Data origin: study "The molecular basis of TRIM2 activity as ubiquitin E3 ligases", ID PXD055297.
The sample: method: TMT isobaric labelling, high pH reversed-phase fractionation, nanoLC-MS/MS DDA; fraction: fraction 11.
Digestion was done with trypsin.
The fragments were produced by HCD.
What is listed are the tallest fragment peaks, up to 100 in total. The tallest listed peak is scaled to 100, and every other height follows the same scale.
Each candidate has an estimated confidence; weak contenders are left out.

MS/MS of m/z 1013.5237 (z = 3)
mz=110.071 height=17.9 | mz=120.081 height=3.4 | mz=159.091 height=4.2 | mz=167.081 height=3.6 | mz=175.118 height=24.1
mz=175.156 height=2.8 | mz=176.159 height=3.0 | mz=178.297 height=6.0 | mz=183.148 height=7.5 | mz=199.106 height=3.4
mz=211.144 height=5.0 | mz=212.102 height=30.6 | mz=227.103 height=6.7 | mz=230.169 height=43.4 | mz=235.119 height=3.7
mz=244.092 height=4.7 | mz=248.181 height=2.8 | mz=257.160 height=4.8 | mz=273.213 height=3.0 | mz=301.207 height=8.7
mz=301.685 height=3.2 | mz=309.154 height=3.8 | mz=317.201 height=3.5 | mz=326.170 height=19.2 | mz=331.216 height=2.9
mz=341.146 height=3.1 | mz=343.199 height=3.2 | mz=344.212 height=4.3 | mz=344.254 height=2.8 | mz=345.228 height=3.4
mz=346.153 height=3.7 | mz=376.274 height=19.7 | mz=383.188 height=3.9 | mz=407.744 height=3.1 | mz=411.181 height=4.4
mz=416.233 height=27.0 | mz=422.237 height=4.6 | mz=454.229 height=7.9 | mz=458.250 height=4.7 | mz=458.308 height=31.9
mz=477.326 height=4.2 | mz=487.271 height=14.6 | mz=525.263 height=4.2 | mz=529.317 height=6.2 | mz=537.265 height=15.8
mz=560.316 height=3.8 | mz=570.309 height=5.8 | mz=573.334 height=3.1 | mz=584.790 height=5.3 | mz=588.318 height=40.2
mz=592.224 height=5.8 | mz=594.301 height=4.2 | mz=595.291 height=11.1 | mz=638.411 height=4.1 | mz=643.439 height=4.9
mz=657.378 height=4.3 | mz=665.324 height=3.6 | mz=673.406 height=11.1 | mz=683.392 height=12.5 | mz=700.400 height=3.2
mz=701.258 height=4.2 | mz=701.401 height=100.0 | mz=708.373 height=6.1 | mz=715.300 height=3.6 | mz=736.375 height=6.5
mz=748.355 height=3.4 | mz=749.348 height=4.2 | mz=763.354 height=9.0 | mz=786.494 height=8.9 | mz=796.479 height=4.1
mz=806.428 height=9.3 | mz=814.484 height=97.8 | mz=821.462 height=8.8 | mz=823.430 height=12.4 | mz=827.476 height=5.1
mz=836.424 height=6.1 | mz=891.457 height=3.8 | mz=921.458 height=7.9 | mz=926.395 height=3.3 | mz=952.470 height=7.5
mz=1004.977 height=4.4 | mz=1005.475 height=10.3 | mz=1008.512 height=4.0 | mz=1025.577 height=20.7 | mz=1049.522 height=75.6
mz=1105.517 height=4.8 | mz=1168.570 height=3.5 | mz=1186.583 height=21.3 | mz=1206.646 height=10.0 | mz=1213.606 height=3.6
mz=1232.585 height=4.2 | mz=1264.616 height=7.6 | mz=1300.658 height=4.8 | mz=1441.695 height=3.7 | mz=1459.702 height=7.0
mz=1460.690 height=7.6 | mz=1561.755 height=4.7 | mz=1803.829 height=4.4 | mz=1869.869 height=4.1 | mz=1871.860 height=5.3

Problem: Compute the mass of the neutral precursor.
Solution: That works out to 3037.549 Da: (m/z − 1.00728) × 3.

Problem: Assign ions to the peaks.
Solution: 175.118: y1; 345.228: y3; 458.308: y4; 573.334: y5; 823.430: y7; 952.470: y8; 1049.522: y9; 525.263: y9^2; 1186.583: y10; 1459.702: y12; 1803.829: y15; 301.207: b1; 416.233: b2; 487.271: b3; 588.318: b4; 701.401: b5; 814.484: b6; 1025.577: b8; 257.160: y2-NH3; 1168.570: y10-H2O; 584.790: y10-H2O^2; 1441.695: y12-H2O; 570.309: b4-H2O; 683.392: b5-H2O; 796.479: b6-H2O; 273.213: a1; 673.406: a5; 786.494: a6; 183.148: int. IP-CO; 199.106: int. PE-CO; 211.144: int. IP; 212.102: int. PN; 227.103: int. PE; 235.119: int. HP; 244.092: int. DQ; 309.154: int. PNP; 326.170: int. PLD; 411.181: int. C[+57.0215]IH; 422.237: int. IPNP; 454.229: int. PLDQ; 537.265: int. PNPLD; 592.224: int. PESYD; 665.324: int. PNPLDQ; 110.071: Imm-H; 230.169: intact tag

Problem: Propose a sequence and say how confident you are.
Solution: [+229.1629]-ADATLIPNPLDQTC[+57.0215]IHPESYDIAVR, very high

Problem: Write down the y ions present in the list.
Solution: y1, y3, y4, y5, y7, y8, y9, y10, y12 and y15.